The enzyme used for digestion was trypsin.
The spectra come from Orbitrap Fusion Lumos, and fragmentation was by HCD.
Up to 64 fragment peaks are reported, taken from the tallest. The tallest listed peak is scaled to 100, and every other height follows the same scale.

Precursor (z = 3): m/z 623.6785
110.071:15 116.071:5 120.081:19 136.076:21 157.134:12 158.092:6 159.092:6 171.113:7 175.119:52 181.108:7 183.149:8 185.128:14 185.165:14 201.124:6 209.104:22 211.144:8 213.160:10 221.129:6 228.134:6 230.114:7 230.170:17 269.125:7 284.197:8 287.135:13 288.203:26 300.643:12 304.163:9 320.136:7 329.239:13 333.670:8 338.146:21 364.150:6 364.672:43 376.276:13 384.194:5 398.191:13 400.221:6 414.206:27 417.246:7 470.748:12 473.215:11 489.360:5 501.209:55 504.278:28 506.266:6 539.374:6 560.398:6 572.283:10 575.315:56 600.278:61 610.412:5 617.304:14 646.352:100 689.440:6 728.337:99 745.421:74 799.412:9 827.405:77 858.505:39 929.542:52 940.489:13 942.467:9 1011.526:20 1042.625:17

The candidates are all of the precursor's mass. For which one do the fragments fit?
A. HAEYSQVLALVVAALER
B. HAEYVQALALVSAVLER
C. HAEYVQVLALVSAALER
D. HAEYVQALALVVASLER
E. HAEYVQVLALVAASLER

The answer is E, HAEYVQVLALVAASLER. Counting the matched b and y ions gives 6 for A, 10 for B, 21 for C, 12 for D and 23 for E.

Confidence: 99%
Identified fragments: 175.119 = y1; 304.163 = y2; 417.246 = y3; 504.278 = y4; 575.315 = y5; 646.352 = y6; 745.421 = y7; 858.505 = y8; 929.542 = y9; 1042.625 = y10; 209.104 = b2; 338.146 = b3; 501.209 = b4; 600.278 = b5; 300.643 = b5^2; 728.337 = b6; 364.672 = b6^2; 827.405 = b7; 414.206 = b7^2; 940.489 = b8; 470.748 = b8^2; 1011.526 = b9; 506.266 = b9^2; 158.092 = y1-NH3; 287.135 = y2-NH3; 400.221 = y3-NH3; 320.136 = b3-H2O; 181.108 = a2; 473.215 = a4; 572.283 = a5; 799.412 = a7; 157.134 = int(LA-CO); 171.113 = int(VA); 185.128 = int(LA); 185.165 = int(VL-CO); 201.124 = int(SL); 213.160 = int(VL); 228.134 = int(VQ); 230.114 = int(AAS); 284.197 = int(VLA); 364.150 = int(AEY); 110.071 = imm. H; 136.076 = imm. Y